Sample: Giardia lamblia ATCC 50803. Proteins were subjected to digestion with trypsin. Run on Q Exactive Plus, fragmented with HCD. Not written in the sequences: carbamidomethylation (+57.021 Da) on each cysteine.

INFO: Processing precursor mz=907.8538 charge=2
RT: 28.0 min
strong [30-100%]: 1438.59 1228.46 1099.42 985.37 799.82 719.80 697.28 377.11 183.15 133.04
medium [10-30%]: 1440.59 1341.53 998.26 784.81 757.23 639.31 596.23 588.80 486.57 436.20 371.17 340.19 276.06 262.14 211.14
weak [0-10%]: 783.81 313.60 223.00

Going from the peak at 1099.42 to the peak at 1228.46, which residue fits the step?
The interval measures 129.04 and matches glutamate (E), residue mass 129.04.

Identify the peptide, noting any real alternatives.
TDCPIENCQTCSSDK [near certain, 99%]

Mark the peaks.
133.04	Imm-C(cam)
183.15	int(PI-28)
211.14	int(PI)
262.14	y2
276.06	int(DC)
340.19	int(PIE)
371.17	int(CPI)
377.11	b3
436.20	y4
596.23	y5
697.28	y6
719.80	y12^2+
799.82	y13^2+
985.37	y8
1099.42	y9
1228.46	y10
1341.53	y11
1438.59	y12

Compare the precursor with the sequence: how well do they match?
The calculated m/z comes out at 907.8531, for an error of +0.7 ppm.

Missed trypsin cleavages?
Missed cleavages: none.

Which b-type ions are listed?
b3.

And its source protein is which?
VSP (GL50803_0033279, A0A644F158, Giardia intestinalis), residues 21 to 35.